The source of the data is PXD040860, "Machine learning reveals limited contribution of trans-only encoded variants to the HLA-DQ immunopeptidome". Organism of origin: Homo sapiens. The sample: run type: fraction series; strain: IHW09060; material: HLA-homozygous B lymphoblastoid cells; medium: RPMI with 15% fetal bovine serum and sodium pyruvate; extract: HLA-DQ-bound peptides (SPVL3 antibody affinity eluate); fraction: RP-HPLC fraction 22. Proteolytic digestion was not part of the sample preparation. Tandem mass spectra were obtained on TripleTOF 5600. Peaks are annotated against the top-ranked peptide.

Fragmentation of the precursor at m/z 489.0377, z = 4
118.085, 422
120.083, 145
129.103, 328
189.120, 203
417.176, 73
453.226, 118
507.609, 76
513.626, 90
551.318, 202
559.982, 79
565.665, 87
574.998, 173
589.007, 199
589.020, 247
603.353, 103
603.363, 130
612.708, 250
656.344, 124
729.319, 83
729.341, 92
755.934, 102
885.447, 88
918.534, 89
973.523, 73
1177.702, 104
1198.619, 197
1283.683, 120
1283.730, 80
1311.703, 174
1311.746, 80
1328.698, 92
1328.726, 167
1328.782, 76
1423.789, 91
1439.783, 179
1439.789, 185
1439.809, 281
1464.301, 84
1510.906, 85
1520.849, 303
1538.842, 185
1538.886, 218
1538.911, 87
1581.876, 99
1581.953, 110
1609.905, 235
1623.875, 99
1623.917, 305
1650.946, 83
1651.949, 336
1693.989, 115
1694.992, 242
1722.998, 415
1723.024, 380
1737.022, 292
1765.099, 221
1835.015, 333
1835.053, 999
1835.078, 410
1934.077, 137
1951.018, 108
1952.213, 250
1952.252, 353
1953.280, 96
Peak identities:
118.085 y1 +V
189.120 y2 +A
453.226 b4
729.341 b6 +FE
885.447 b7 +R
1198.619 b10 +NKA
1311.703 b11 +I
656.344 b11++
1439.789 b12 +K
1538.842 b13 +V
513.626 b13+++
1651.949 b14 +I
551.318 b14+++
589.007 b15+++ +I
918.534 b16++ +A
612.708 b16+++
1520.849 b13-H2O
120.083 immonium F
Possible peptides:
#1 (pyro)-QARNFERNKAIKVIIAV (confidence 0.99)
Explained intensity: 28%
Source protein: C-C chemokine receptor type 7 (CCR7, P32248)
Protein positions: 252-268
Organism: Homo sapiens
Residues the ladder does not order: Q1-N4, F5-E6, N8-A10